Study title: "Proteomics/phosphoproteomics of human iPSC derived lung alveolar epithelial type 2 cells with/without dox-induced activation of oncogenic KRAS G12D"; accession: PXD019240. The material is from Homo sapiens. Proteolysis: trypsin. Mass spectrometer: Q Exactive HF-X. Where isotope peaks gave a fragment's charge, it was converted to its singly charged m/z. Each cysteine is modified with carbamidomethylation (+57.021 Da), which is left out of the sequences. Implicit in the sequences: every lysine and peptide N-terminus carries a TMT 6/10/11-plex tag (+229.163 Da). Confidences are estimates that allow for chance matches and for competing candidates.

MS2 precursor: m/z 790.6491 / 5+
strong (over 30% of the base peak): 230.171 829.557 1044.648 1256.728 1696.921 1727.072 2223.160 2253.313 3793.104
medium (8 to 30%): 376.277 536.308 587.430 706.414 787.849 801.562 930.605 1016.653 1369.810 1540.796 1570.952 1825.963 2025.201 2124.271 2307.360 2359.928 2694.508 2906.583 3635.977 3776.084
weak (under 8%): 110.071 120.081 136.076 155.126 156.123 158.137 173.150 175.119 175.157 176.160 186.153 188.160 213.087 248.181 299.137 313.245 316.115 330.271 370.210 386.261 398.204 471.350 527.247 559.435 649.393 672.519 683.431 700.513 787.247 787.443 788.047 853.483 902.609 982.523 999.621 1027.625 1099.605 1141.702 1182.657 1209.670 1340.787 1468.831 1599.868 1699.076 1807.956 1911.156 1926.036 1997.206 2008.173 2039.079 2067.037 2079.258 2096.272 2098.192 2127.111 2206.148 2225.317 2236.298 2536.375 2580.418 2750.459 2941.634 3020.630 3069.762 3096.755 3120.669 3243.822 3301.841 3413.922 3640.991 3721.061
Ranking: {"KLETNPDIKPSNVEPMEKEFGLCK": 0.99}
Mods: only the fixed ones; Precursor mass error: +0.3 ppm; Explained intensity: 65%; Bonds covered: 21 of 23; Protein: Guanine nucleotide-binding protein-like 3 (GNL3, Q9BVP2); Location: 91-114; Organism: Homo sapiens; Observed mass: 3948.209 Da; Residues the ladder does not order: P10-S11, E17-K18
What each peak is: 376.277 is y1+, 536.308 is y2+, 649.393 is y3+, 706.414 is y4+, 853.483 is y5+, 982.523 is y6+, 1468.831 is y8+, 1599.868 is y9+, 1696.921 is y10+, 1825.963 is y11+, 2039.079 is y13+, 2223.160 is y15+, 2580.418 is y16+, 3120.669 is y21+, 587.430 is b1+, 700.513 is b2+, 829.557 is b3+, 930.605 is b4+, 1044.648 is b5+, 1141.702 is b6+, 1256.728 is b7+, 1369.810 is b8+, 1727.072 is b9+, 1911.156 is b11+, 2025.201 is b12+, 2124.271 is b13+, 2253.313 is b14+, 3096.755 is b19+, 3243.822 is b20+, 3413.922 is b22+, 1807.956 is y11-H2O+, 2206.148 is y15-NH3+, 1027.625 is b5-NH3+, 2008.173 is b12-NH3+, 2236.298 is b14-NH3+, 559.435 is a1+, 672.519 is a2+, 801.562 is a3+, 902.609 is a4+, 1016.653 is a5+, 1699.076 is a9+, 1997.206 is a12+, 2096.272 is a13+, 2225.317 is a14+, 787.247 is precursor-NH3^5, 213.087 is internal PD, 299.137 is internal PSN, 398.204 is internal PSNV, 471.350 is internal IK, 527.247 is internal PSNVE, 683.431 is internal PDIK, 120.081 is immonium F, 230.171 is whole tag, 787.443 is precursor-NH3^5 13C